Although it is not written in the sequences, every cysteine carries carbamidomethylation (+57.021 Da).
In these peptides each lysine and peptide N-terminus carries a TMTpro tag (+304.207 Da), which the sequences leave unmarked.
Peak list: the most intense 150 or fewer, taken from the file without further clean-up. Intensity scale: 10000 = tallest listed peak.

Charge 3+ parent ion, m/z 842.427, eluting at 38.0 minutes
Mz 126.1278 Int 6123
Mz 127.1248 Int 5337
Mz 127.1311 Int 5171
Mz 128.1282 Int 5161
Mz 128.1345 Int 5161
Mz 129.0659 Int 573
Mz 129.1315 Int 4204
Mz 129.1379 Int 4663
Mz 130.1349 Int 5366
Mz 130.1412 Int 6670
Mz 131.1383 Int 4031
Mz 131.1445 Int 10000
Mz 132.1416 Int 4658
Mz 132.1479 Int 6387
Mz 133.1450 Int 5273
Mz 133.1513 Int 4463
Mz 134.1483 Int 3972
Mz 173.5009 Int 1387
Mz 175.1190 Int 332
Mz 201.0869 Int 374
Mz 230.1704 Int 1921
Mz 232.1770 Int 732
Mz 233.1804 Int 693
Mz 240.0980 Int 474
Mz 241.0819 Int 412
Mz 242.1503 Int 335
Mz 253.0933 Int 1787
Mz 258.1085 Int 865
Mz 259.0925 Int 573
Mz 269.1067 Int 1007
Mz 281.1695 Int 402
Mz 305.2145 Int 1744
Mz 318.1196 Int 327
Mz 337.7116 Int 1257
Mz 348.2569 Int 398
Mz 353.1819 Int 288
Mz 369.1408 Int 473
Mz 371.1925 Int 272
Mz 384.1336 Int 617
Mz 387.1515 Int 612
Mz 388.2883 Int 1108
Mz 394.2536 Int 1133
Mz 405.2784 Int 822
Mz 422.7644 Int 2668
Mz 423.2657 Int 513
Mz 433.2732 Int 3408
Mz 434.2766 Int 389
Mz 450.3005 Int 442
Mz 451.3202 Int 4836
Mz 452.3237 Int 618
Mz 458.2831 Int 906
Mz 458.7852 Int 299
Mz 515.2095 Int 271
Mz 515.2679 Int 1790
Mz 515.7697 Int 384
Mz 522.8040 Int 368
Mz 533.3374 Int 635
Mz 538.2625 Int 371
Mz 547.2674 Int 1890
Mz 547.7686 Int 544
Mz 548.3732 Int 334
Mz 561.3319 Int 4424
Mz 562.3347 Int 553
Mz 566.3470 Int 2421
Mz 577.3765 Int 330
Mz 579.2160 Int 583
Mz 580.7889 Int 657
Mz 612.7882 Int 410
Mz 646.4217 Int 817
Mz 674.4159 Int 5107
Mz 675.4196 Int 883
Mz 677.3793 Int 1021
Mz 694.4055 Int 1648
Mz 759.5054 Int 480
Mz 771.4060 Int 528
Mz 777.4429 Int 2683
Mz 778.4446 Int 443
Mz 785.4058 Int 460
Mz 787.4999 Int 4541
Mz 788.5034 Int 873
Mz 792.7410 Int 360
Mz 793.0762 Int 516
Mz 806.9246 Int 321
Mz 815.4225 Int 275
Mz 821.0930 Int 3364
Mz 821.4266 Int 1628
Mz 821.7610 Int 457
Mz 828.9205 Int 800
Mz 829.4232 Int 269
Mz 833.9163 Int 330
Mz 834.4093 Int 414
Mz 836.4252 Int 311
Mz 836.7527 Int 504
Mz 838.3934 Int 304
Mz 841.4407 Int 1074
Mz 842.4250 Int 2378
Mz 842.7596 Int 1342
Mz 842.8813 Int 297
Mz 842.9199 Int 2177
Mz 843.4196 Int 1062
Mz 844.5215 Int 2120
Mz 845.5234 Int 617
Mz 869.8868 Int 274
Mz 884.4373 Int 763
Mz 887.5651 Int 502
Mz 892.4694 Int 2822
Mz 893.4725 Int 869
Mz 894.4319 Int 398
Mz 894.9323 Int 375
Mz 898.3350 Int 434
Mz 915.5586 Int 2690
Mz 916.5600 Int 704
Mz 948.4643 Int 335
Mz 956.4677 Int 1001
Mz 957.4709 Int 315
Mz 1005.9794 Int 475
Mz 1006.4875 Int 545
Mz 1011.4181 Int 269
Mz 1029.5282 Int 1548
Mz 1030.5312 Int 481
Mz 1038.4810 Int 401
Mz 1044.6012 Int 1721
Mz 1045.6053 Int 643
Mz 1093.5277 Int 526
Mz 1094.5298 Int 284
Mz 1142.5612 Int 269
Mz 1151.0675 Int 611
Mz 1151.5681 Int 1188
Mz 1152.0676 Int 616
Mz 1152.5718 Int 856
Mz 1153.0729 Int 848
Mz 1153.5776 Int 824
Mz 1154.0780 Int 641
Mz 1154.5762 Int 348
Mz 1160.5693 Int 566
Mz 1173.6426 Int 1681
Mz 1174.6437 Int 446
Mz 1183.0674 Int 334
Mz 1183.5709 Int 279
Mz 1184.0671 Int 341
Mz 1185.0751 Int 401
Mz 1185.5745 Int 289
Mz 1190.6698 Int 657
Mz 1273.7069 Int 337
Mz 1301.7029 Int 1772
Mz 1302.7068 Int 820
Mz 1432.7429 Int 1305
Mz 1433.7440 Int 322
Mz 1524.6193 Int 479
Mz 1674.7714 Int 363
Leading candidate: QQLLGAEEQMHDM[+15.9949]QDK
How sure: 99%
Theoretical neutral mass: 2524.2547 Da; Bonds covered: 14 of 15; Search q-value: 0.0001; Measured neutral mass: 2524.259 Da
Fragment assignments:
  451.3202 y1
  566.3470 y2
  694.4055 y3
  956.4677 y5
  1093.5277 y6
  547.2674 y6 2+
  612.7882 y7 2+
  433.2732 b1
  561.3319 b2
  674.4159 b3
  787.4999 b4
  844.5215 b5
  915.5586 b6
  1044.6012 b7
  1173.6426 b8
  1301.7029 b9
  1432.7429 b10
  785.4058 b11 2+
  677.3793 y3-NH3
  777.4429 y4-CH4SO
  892.4694 y5-CH4SO
  1029.5282 y6-CH4SO
  515.2679 y6-CH4SO 2+
  538.2625 y6-H2O 2+
  1160.5693 y7-CH4SO
  580.7889 y7-CH4SO 2+
  1674.7714 y12-CH4SO
  1038.4810 y15-NH3 2+
  833.9163 b12-H2O 2+
  834.4093 b12-NH3 2+
  405.2784 a1
  533.3374 a2
  646.4217 a3
  759.5054 a4
  887.5651 a6
  1273.7069 a9
  821.0930 parent-CH4SO 3+
  836.4252 parent-H2O 3+
  842.4250 parent 3+
  129.0659 int GA
  201.0869 int AE
  240.0980 int EQ-H2O
  241.0819 int EE-H2O
  242.1503 int QL
  253.0933 int HD
  258.1085 int EQ
  259.0925 int EE
  269.1067 int MH
  369.1408 int EEQ-H2O
  371.1925 int LGAE
  384.1336 int MHD
  387.1515 int EEQ
  305.2145 intact tag
  126.1278 reporter ion
  127.1248 reporter ion
  127.1311 reporter ion
  128.1282 reporter ion
  128.1345 reporter ion
  129.1315 reporter ion
  129.1379 reporter ion
  130.1349 reporter ion
  130.1412 reporter ion
  131.1383 reporter ion
  131.1445 reporter ion
  132.1416 reporter ion
  132.1479 reporter ion
  133.1450 reporter ion
  133.1513 reporter ion
  134.1483 reporter ion
  434.2766 b1 isotope
  452.3237 y1 isotope
  515.7697 y6-CH4SO 2+ isotope
  547.7686 y6 2+ isotope
  562.3347 b2 isotope
  675.4196 b3 isotope
  778.4446 y4-CH4SO isotope
  788.5034 b4 isotope
  821.4266 parent-CH4SO 3+ isotope
  821.7610 parent-CH4SO 3+ 2nd isotope
  836.7527 parent-H2O 3+ isotope
  842.7596 parent 3+ isotope
  845.5234 b5 isotope
  893.4725 y5-CH4SO isotope
  916.5600 b6 isotope
  957.4709 y5 isotope
  1030.5312 y6-CH4SO isotope
  1045.6053 b7 isotope
  1094.5298 y6 isotope
  1174.6437 b8 isotope
  1302.7068 b9 isotope
  1433.7440 b10 isotope

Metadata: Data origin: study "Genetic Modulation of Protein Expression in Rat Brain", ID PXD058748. Sample source (organism): Rattus norvegicus. Conditions of this sample: material: whole brain. Protease for the digest: trypsin. The fragmentation method was HCD, and the measurements were made on Orbitrap Fusion.